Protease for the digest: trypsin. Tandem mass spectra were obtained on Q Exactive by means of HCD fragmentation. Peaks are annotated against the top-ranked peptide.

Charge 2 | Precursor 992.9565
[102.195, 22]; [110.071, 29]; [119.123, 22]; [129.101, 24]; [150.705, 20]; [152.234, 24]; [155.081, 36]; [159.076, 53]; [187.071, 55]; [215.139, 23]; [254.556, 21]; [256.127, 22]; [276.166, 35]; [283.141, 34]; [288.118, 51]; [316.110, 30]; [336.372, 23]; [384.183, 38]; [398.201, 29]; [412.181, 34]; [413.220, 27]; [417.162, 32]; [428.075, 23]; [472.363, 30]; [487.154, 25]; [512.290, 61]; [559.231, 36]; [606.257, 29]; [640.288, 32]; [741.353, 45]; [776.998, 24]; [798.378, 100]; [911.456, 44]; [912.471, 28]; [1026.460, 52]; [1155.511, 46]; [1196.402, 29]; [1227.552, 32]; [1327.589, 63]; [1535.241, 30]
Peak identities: 276.166 (y_2), 413.220 (y_3), 512.290 (y_4), 741.353 (y_7), 798.378 (y_8), 911.456 (y_9), 1155.511 (y_11), 1327.589 (y_13), 559.231 (b_6), 283.141 (b_4-18), 412.181 (b_5-18), 640.288 (b_7-18), 288.118 (internal TGE), 316.110 (internal GEE), 110.071 (Imm-H)
Matches: {"AATGEEVTAEDLGGGDVHTR": 0.90}
Mods: none; Calculated monoisotopic mass: 1983.9134 Da; Mass error: -7.5 ppm; Explained intensity: 47%; Bonds covered: 9 of 19; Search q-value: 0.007